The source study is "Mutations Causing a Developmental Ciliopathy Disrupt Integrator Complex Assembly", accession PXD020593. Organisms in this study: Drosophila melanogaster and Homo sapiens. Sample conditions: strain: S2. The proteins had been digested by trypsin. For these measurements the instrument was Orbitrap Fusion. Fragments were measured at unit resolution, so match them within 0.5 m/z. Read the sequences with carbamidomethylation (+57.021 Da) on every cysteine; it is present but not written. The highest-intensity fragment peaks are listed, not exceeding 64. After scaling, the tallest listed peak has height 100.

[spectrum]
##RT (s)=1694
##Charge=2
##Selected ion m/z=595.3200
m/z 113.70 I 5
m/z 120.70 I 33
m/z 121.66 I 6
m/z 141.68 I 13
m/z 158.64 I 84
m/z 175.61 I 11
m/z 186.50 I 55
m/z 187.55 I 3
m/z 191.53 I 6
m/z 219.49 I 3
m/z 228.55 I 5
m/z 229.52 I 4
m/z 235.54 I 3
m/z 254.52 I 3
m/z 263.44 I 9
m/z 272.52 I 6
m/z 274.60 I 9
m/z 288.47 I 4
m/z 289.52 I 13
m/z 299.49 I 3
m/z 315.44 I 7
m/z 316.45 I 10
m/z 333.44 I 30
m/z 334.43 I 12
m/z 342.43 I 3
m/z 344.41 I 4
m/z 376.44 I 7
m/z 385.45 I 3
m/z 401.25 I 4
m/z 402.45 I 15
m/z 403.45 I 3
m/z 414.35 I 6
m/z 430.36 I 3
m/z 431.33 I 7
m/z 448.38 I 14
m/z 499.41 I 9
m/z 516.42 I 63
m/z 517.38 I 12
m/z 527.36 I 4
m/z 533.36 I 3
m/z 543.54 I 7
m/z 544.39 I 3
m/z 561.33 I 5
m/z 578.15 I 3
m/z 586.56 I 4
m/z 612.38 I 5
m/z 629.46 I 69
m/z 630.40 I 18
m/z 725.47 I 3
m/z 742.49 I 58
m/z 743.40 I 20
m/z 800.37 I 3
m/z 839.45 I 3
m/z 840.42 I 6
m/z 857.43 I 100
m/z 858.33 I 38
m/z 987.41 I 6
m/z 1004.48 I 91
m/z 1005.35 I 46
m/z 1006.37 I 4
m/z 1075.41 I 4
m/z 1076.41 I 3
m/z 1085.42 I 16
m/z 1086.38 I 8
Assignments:
289.52: y2+ +NR
402.45: y3+ +L
516.42: y4+ +N
629.46: y5+ +L
742.49: y6+ +L
857.43: y7+ +D
1004.48: y8+ +F
186.50: b2+ +NA
333.44: b3+ +F
448.38: b4+ +D
561.33: b5+ +L
385.45: y3-NH3+
499.41: y4-NH3+
316.45: b3-NH3+
430.36: b4-H2O+
431.33: b4-NH3+
543.54: b5-H2O+
586.56: p-H2O++
403.45: y3+ iso1
517.38: y4+ iso1
630.40: y5+ iso1
743.40: y6+ iso1
858.33: y7+ iso1
1005.35: y8+ iso1
Putative peptide: NAFDLLNLNR
Confidence in the match: 99%
Mods: none
Theoretical neutral mass: 1188.6251 Da
Mass error: +0.3 ppm
Explained intensity: 68%
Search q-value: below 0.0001
Protein's organism: Drosophila melanogaster
Precursor neutral mass: 1188.625 Da